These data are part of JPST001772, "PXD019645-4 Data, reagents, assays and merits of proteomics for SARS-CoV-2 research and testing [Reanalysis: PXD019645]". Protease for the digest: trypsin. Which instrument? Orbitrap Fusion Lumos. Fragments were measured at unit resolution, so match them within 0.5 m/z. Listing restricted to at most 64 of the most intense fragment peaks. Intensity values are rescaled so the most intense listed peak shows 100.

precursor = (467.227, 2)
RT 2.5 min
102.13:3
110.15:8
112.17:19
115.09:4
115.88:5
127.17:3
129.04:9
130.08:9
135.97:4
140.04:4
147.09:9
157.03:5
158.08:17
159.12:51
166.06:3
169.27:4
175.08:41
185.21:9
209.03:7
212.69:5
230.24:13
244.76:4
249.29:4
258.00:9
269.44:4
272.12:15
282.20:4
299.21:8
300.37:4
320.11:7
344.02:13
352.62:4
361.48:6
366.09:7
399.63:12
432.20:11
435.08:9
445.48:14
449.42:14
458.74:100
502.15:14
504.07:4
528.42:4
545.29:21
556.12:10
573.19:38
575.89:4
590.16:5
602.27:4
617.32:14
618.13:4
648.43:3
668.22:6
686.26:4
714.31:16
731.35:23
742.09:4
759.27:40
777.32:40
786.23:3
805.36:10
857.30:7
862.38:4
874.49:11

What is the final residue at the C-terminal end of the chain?
Residue: arginine (R).

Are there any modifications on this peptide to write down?
Yes. To report: carbamidomethylation on C2.

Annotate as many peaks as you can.
175.08 [y(1) +R] | 432.20 [y(3) +AW] | 617.32 [y(5) +GQ] | 777.32 [y(6) +C[+57.0215]] | 502.15 [b(4)] | 573.19 [b(5) +A] | 759.27 [b(6) +W] | 157.03 [y(1)-H2O] | 158.08 [y(1)-NH3] | 299.21 [b(2)-H2O] | 556.12 [b(5)-NH3] | 129.04 [a(1)] | 731.35 [a(6)] | 159.12 [imm W] | 618.13 [y(5) 13C]

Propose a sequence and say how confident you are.
- RC[+57.0215]GQAWR: firm

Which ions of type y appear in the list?
y1, y3, y5 and y6.

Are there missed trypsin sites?
Uncut after R1; total 1.